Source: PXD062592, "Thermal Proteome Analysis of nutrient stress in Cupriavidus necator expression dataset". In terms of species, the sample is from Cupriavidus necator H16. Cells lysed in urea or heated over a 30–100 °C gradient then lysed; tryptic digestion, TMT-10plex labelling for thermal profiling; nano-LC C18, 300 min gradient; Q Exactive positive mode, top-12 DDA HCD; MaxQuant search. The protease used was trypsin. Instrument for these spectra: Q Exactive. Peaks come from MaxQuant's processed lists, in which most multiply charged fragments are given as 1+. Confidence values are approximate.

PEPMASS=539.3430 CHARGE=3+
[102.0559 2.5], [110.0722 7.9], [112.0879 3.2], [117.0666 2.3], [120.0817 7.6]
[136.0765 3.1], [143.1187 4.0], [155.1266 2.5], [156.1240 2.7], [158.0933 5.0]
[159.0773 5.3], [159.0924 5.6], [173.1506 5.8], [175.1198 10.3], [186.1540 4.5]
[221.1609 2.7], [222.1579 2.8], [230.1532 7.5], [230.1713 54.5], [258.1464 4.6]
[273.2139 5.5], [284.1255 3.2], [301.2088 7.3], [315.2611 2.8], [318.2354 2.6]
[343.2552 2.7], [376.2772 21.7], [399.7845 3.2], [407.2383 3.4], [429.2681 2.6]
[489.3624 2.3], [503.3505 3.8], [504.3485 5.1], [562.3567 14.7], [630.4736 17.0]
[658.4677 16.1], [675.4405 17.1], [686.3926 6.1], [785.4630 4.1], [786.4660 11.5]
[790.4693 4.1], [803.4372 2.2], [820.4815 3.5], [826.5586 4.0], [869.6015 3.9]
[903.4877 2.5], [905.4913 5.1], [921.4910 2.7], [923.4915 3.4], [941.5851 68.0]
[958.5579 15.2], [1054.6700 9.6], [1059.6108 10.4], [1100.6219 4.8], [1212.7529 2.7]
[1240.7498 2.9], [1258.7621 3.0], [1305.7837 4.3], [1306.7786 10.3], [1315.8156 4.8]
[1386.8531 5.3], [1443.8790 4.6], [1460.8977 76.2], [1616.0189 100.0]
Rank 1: (tmt)-AK(tmt)PADIWK(tmt)
Est. probability: 99%
Also possible: n/a
Elemental formula: C68[13C]12H129N14[15N]3O17
Calculated monoisotopic mass: 1615.0066 Da
Precursor error: +0.4 ppm
Share of listed intensity explained: 57%
Bond coverage: 6 of 7
Observed mass: 1615.007 Da
Assignments: 159.09 -> imm. W, 230.17 -> tag ion, 273.21 -> a1, 284.13 -> int. PAD, 301.21 -> b1, 376.28 -> y1, 562.36 -> y2, 630.47 -> a2, 658.47 -> b2, 675.44 -> y3, 790.47 -> y4, 826.56 -> b4, 941.59 -> b5, 958.56 -> y6, 1054.67 -> b6, 1212.75 -> a7, 1240.75 -> b7, 1315.82 -> y7, 1616.02 -> p